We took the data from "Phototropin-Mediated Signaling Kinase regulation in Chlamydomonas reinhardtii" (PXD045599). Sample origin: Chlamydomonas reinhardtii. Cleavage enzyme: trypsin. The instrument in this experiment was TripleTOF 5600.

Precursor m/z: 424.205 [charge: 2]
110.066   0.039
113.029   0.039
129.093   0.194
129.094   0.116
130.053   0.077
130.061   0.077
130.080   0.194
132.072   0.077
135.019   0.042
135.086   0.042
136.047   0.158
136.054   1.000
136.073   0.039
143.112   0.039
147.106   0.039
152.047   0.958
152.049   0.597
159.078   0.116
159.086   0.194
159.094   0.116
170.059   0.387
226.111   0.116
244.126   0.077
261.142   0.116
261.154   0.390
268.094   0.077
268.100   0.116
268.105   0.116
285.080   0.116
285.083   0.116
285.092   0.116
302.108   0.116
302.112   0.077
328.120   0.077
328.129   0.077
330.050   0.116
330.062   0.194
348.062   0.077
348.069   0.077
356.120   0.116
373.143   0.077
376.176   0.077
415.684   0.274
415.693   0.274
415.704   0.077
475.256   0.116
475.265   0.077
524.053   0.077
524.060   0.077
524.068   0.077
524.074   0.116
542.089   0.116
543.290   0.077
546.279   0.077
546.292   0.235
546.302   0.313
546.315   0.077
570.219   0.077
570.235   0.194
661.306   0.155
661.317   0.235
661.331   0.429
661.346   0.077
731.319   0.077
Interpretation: WDAVDNK
Certainty: 95%
Alternative assignments: none
PTMs: none
Chemical formula: C37H54N10O13
Intensity explained: 16%
Cleavages seen: 5 of 6
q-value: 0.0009
Protein match: Cyanobacterial aminoacyl-tRNA synthetase CAAD domain-containing protein (CHLRE_05g233950v5, A0A2K3DRS1)
Location: 64-70
Organism: Chlamydomonas reinhardtii
Observed mass: 846.395 Da
Stretches of unproven order: N6-K7
Marked peaks: 261.154 (y(2)), 376.176 (y(3)), 475.256 (y(4)), 546.292 (y(5)), 661.317 (y(6)), 302.112 (b(2)), 373.143 (b(3)), 244.126 (y(2)-NH3), 415.684 (parent-NH3++), 159.094 (immonium W)